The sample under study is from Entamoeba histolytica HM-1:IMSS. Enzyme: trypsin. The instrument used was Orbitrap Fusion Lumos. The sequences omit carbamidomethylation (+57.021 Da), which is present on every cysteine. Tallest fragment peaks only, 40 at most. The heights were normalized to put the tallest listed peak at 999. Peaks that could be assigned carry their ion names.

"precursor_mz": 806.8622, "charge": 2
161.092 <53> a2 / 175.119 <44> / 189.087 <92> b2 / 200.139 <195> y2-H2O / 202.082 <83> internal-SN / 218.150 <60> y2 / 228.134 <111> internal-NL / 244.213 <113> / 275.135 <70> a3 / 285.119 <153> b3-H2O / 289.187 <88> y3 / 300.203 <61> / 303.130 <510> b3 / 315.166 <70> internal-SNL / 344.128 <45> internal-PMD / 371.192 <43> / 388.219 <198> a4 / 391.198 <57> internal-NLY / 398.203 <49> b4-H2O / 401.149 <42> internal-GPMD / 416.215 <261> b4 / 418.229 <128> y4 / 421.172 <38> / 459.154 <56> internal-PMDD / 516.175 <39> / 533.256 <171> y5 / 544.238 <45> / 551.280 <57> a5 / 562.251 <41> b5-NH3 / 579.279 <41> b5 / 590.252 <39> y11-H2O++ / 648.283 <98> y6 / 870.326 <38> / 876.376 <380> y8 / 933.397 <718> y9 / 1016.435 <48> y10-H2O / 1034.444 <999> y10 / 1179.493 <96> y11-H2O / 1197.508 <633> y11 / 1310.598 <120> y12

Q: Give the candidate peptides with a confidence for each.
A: TSNLYTGPMDDEAAK, 99%